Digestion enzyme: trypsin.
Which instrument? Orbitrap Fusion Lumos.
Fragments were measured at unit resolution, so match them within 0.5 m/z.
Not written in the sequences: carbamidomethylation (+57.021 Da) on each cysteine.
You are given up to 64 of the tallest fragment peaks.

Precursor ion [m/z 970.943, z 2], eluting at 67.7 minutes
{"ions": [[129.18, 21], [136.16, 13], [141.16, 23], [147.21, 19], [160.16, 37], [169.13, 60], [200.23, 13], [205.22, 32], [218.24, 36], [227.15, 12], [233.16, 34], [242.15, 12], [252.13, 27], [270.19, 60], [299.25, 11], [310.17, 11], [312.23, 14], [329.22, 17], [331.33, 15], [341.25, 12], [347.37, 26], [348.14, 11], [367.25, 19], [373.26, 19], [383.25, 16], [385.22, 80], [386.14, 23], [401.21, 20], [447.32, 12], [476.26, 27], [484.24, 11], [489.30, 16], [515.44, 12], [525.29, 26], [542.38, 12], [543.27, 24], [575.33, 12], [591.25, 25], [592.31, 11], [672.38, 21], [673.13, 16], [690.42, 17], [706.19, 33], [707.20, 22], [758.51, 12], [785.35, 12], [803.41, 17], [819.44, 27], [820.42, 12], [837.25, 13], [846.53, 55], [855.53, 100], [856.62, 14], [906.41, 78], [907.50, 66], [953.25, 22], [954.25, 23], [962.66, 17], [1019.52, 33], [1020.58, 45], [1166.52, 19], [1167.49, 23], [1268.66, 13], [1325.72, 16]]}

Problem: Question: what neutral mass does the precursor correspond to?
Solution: 1939.871 Da, from (m/z − 1.00728) × 2.

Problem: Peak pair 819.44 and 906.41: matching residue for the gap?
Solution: It works out to 86.97, which fits serine (S) (residue mass 87.03).

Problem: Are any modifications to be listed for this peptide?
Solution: Nope.

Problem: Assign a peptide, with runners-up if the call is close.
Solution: MTPATDGTFISIDDEEAK, probability 0.99

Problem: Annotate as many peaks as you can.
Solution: y1 147.21, y2 218.24, y4 476.26, y5 591.25, y6 706.19, y7 819.44, y8 906.41, y9 1019.52, y10 1166.52, b2 233.16, b4 401.21, y1-18 129.18, y2-18 200.23, y3-18 329.22, b3-18 312.23, b4-18 383.25, b5-18 484.24, a2 205.22, a4 373.26, y5 13C 592.31, y7 13C 820.42

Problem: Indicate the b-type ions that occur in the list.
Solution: b2 and b4.